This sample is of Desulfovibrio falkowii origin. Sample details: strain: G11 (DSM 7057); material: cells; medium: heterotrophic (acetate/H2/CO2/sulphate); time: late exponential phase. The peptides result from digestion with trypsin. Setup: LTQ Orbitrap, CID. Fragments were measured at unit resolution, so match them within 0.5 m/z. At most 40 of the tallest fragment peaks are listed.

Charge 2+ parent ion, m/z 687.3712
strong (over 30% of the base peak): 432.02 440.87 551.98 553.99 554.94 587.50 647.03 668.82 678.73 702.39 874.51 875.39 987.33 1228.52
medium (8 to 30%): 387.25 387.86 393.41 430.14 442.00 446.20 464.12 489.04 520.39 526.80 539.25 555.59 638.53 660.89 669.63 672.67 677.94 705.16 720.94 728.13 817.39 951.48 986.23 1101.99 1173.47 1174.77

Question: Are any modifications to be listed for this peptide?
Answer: None to report.

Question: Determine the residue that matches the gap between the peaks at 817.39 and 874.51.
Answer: The separation is 57.12, consistent with glycine (G) at residue mass 57.02.

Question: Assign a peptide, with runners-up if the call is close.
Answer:
1. SLADLGDKADAAVK	0.90

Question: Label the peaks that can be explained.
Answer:
987.33	y10
587.50	y12++
678.73	parent-H2O++
874.51	y9
702.39	y7
551.98	y11++
539.25	b6-H2O
1173.47	y12
387.25	b4
817.39	y8
986.23	b10